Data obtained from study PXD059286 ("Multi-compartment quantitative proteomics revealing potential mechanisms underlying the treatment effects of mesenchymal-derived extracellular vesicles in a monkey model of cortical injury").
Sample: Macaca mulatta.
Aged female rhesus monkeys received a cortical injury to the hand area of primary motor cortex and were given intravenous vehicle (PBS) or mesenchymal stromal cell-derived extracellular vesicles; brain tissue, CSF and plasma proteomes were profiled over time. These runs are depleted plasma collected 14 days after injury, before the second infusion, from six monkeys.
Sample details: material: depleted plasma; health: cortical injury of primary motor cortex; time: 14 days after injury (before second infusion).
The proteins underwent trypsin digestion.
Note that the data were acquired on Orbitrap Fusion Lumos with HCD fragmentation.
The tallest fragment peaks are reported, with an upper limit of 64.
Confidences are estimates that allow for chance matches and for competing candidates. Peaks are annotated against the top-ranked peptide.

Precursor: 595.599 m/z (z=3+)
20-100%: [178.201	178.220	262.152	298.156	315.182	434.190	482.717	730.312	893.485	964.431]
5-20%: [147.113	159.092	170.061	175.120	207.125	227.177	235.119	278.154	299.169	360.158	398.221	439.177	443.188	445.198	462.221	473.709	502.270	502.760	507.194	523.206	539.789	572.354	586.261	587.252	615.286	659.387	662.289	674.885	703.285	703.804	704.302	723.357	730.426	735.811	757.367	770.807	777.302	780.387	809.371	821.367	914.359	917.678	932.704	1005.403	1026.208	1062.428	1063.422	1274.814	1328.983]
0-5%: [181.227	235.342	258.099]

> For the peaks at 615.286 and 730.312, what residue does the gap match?
Observed difference: 115.026. Matching residue: aspartate (D). Residue mass: 115.027.

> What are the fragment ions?
ion	m/z
imm W	159.092
y1	175.120
internal PH-CO	207.125
internal PH	235.119
y2	262.152
b2-NH3	298.156
b2	315.182
internal PFD	360.158
b3-CH4SO	398.221
y7²⁺	434.190
b3	462.221
y8-H2O²⁺	473.709
y8²⁺	482.717
internal M(ox)PFD	507.194
y5	615.286
y11²⁺	662.289
internal PHDTHD	703.285
y6	730.312
y12²⁺	735.811
b6-CH4SO	757.367
b6	821.367
y8	964.431
y9-NH3	1062.428

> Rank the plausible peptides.
WKM(ox)PFDPHDTHDSR
How sure: secure
Other contenders: -
Looks chimeric with: LGQYASPTAKR/2 at m/z 596.33, with y5 572.354, y6 659.387, y7 730.426, y8 893.485